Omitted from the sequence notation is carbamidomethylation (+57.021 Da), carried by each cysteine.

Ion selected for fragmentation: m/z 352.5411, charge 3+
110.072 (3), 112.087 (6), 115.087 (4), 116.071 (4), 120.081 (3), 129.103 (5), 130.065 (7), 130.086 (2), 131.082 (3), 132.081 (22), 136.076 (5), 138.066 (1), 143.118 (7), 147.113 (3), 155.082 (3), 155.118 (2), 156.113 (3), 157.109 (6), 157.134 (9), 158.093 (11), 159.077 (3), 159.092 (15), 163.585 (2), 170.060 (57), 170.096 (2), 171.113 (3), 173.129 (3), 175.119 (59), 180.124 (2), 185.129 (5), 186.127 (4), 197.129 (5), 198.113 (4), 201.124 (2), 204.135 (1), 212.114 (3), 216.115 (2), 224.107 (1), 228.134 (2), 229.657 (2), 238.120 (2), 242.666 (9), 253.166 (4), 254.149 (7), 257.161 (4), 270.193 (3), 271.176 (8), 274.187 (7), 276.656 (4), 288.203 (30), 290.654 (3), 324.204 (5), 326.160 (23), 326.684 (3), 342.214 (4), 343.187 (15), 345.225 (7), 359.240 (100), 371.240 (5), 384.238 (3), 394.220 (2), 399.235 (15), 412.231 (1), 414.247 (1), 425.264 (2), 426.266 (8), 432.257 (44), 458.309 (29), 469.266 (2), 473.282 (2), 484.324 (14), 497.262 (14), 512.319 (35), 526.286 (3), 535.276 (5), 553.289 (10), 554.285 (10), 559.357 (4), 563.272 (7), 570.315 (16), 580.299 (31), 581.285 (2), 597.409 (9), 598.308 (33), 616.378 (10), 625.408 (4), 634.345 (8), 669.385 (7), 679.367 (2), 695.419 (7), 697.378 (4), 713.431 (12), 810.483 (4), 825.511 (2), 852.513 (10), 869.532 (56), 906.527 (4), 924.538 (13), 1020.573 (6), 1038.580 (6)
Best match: WRPGTVALR, near certain
Mods: none
Theoretical neutral mass: 1054.6036 Da
Precursor error: -2.0 ppm
Intensity explained: 59%
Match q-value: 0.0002
Source protein: Histone H3 variant (Tb10.61.1090, Q387X7)
Residues: 45-53
Observed mass: 1054.601 Da
Fragment ions: {"112.087": "R-NH3 immonium", "131.082": "int. GT-CO", "143.118": "int. VA-CO", "155.082": "int. PG", "157.109": "y1-H2O", "157.134": "int. AL-CO", "158.093": "y1-NH3", "159.077": "int. GT", "159.092": "W immonium", "163.585": "b2-NH3(2+)", "171.113": "int. VA", "173.129": "int. TV-CO", "175.119": "y1", "180.124": "y3(2+)", "185.129": "int. AL", "201.124": "int. TV", "212.114": "b3-NH3(2+)", "229.657": "y4(2+)", "270.193": "y2-H2O", "271.176": "y2-NH3", "288.203": "y2", "290.654": "b5-H2O(2+)", "326.160": "b2-NH3", "342.214": "y3-NH3", "343.187": "b2", "359.240": "y3", "412.231": "int. RPGT", "426.266": "y8-H2O(2+)", "458.309": "y4", "469.266": "a4", "497.262": "b4", "559.357": "y5", "570.315": "a5", "580.299": "b5-H2O", "581.285": "b5-NH3", "598.308": "b5", "616.378": "y6", "669.385": "a6", "679.367": "b6-H2O", "695.419": "y7-H2O", "697.378": "b6", "713.431": "y7", "852.513": "y8-NH3", "869.532": "y8"}

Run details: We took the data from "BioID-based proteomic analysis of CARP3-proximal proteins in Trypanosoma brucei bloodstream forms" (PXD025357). Sample from Trypanosoma brucei. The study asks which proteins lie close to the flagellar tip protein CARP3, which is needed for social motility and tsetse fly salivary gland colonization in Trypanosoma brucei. Sample conditions: material: cells; time: bloodstream form. The protein sample was treated with trypsin for digestion. The experiment used Q Exactive as its mass spectrometer. These are deconvoluted peaks, so an ion of higher charge, the precursor included, can appear at its 1+ m/z.